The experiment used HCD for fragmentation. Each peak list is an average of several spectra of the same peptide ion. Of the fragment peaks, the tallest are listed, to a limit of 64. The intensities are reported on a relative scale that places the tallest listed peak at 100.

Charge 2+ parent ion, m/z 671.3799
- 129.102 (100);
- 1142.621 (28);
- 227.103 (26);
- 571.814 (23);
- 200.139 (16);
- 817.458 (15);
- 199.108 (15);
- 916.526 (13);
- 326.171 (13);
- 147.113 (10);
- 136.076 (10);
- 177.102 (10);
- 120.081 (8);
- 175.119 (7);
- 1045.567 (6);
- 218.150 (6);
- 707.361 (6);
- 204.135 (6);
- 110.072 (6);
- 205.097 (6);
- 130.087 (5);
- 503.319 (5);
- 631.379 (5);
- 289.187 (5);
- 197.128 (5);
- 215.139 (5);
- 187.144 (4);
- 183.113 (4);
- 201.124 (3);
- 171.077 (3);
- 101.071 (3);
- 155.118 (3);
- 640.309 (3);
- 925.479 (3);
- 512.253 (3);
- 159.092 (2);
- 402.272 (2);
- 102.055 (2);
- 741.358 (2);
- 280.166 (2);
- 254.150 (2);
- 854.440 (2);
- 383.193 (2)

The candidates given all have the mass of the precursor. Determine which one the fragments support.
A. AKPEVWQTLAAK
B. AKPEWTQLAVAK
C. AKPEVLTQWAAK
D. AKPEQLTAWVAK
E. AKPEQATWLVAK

Chosen: A (AKPEVWQTLAAK).

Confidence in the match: near certain, 99%
Peak identities:
y1 +K 147.113
y2 +A 218.150
y3 +A 289.187
y4 +L 402.272
y5 +T 503.319
y6 +Q 631.379
y7 +W 817.458
y8 +V 916.526
y9 +E 1045.567
y10 +P 1142.621
y10^2 571.814
b2 +AK 200.139
y1-H2O 129.102
y1-NH3 130.087
y2-NH3 201.124
b2-NH3 183.113
b3-NH3 280.166
int(PEV) 326.171
int(PEVW) 512.253
int(PEVWQ) 640.309
int(PEVWQT) 741.358
Q immonium 101.071
E immonium 102.055
W immonium 159.092